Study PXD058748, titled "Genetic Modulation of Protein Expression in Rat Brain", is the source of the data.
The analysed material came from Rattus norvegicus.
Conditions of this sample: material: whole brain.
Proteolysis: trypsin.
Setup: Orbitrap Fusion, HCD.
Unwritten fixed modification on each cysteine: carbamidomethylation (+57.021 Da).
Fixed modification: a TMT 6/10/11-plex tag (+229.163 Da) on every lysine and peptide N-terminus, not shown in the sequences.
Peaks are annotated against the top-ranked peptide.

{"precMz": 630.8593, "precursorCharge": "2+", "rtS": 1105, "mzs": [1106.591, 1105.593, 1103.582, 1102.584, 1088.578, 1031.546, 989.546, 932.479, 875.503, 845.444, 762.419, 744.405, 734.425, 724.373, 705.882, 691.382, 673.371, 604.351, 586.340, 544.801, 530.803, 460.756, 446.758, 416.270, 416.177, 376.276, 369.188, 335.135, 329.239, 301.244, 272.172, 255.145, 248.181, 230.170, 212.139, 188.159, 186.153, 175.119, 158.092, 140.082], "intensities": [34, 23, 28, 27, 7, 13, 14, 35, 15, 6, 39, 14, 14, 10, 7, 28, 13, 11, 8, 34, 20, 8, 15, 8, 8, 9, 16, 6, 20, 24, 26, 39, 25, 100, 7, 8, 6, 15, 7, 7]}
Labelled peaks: {"y1 +R": 175.12, "y2 +P": 272.17, "y7": 744.41, "y8 +T": 845.44, "y9 +S": 932.48, "b1 +V": 329.24, "b2 +S": 416.27, "b4 +TS": 604.35, "b5 +S": 691.38, "b6 +A": 762.42, "b7 +L": 875.50, "b8 +N": 989.55, "y1-NH3": 158.09, "y2-NH3": 255.15, "y3-NH3": 369.19, "b4-H2O": 586.34, "b5-H2O": 673.37, "a1": 301.24, "a6": 734.43, "cleaved tag": 230.17}
Sequences that fit:
1. VSTSSALNPR	0.99
Chemical formula: C50[13C]4H94N15[15N]O18; Calculated mass: 1259.7037 Da; Mass error: +0.3 ppm; Intensity explained: 60%; Bond coverage: 9 of 9; Residues whose order the peaks leave open: none